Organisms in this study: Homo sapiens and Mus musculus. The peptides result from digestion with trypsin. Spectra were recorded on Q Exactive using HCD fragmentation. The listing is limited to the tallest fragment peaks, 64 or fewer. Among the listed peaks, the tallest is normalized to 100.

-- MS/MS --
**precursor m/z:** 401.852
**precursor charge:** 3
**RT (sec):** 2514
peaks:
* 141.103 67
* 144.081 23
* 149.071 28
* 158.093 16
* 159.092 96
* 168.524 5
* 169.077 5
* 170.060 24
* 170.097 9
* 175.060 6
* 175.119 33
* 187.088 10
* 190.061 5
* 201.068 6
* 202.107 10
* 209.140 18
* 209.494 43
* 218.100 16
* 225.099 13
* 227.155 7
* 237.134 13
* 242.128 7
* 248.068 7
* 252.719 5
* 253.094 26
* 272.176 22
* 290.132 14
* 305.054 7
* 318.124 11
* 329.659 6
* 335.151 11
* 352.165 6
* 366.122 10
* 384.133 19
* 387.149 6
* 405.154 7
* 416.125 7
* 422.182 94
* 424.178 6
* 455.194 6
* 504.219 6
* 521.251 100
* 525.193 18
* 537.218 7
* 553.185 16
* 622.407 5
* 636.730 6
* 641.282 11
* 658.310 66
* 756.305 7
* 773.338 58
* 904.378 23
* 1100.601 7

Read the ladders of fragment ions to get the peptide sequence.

The 3+ precursor at m/z 401.852 corresponds to a neutral mass of 1202.534 Da.

y-ion series, C-terminus onward, starting at 19.018 (water plus a proton):
y1 175.119: +156.101 = R
y2 335.151: +160.032 = C(+57.02)
y3 422.182: +87.031 = S
y4 521.251: +99.069 = V
y5 658.310: +137.059 = H
y6 773.338: +115.028 = D
y7 904.378: +131.040 = M
MH+ exceeds the last y ion by 299.16, corresponding to tentatively L/I + W, order unknown

These steps get as far as [299.16 Da]MDHVSC(cam)R, leaving the gaps open.

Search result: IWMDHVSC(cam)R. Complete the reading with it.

IW accounts for the 299.16 gap (calc. 299.163).
Calculated mass 1202.532 Da; observed 1202.534 Da.

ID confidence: 0.99
Fragment matches:
y4: 521.251
imm W: 159.092
y3: 422.182
y5: 658.310
y6: 773.338
y1: 175.119
DH internal: 253.094
y7: 904.378
a2: 272.176
MDH internal: 384.133
HV-CO internal: 209.140
y1-NH3: 158.093
DH-CO internal: 225.099
HV internal: 237.134
y2: 335.151
y2-NH3: 318.124
y5-NH3: 641.282
SC(cam) internal: 248.068
y3-NH3: 405.154
y8-NH3++: 537.218
y6-NH3: 756.305
DHV internal: 352.165
y5++: 329.659